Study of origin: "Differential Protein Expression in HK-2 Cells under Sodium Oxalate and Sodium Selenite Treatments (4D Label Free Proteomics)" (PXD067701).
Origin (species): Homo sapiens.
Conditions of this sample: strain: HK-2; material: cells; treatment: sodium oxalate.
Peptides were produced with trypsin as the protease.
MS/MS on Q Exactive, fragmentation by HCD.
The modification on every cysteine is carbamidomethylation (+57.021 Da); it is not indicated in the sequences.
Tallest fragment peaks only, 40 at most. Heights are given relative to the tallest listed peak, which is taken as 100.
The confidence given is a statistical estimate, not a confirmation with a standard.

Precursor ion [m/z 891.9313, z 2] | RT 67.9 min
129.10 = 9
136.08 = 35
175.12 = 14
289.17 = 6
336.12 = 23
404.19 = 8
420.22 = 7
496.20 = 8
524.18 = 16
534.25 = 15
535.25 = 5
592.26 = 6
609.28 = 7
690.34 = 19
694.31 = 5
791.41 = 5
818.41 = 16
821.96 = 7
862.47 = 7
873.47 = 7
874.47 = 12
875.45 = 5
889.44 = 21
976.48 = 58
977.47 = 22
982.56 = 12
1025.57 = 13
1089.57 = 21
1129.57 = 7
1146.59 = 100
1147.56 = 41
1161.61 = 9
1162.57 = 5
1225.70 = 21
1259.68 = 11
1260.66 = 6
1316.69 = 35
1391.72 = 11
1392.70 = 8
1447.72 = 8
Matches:
* DGYMGIGLSAQGVNMNR, very high
Chemical formula: C73H119N23O25S2
Theoretical neutral mass: 1781.8189 Da
Bonds covered: 13 of 16
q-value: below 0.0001
Neutral mass: 1781.848 Da
Marked peaks: y1 = 175.12, y2 = 289.17, y3 = 420.22, y4 = 534.25, y6 = 690.34, y7 = 818.41, y8 = 889.44, y9 = 976.48, y10 = 1089.57, y11 = 1146.59, y12 = 1259.68, y13 = 1316.69, y14 = 1447.72, b3 = 336.12, b5 = 524.18, y11-17 = 1129.57, Y immonium = 136.08